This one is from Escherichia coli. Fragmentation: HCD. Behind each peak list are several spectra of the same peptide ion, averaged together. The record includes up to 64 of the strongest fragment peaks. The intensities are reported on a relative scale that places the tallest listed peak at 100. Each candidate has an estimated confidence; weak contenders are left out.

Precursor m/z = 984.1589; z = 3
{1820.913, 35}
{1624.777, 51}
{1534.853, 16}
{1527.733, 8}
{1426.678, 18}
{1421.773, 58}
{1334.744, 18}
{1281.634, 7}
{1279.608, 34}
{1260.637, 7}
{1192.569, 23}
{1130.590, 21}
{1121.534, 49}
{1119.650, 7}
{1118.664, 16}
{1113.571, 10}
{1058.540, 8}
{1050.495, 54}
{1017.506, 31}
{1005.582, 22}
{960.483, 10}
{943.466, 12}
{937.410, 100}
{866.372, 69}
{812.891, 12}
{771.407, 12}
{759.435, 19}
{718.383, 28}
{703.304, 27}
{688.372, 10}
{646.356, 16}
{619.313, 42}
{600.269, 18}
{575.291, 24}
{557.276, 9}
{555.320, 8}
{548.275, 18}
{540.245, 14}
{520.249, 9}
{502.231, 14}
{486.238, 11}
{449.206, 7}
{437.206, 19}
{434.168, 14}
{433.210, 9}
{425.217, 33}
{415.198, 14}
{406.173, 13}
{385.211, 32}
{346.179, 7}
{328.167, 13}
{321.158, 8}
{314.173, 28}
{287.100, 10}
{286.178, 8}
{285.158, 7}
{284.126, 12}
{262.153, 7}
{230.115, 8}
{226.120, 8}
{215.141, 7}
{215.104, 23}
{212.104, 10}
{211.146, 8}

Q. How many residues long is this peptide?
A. The peptide has 27 residues.

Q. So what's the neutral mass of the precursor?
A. The value is 2949.455 Da, the product of (m/z − 1.00728) and 3.

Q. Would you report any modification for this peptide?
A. No, there is none to report.

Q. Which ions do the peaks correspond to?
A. y3 +SYR 425.217, y4 +D 540.245, y5 +Y 703.304, y6 +Y 866.372, y7 +A 937.410, y8 +I 1050.495, y9 +A 1121.534, y10 +A 1192.569, y11 +S 1279.608, y12 +F 1426.678, y13 +T 1527.733, y14 +P 1624.777, y14^2+ 812.891, y16 +PV 1820.913, b2 +DV 215.104, b3 +V 314.173, b4 +A 385.211, b5 +Y 548.275, b6 +A 619.313, b7 +V 718.383, b9 +QN 960.483, b10 +G 1017.506, b11 +I 1130.590, y2-NH3 321.158, b9-NH3 943.466, b11-NH3 1113.571, a3 286.178, internal IP 211.146, internal SAA-H2O 212.104, internal SAA 230.115, internal NGI 285.158, internal PTF-H2O 328.167, internal PTF 346.179, internal PTFS 433.210, internal PTFSAA 575.291

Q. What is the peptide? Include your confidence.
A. DVVAYAVQNGIPVPTFSAAIAYYDSYR, 0.99

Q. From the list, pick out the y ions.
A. y3, y4, y5, y6, y7, y8, y9, y10, y11, y12, y13, y14 and y16.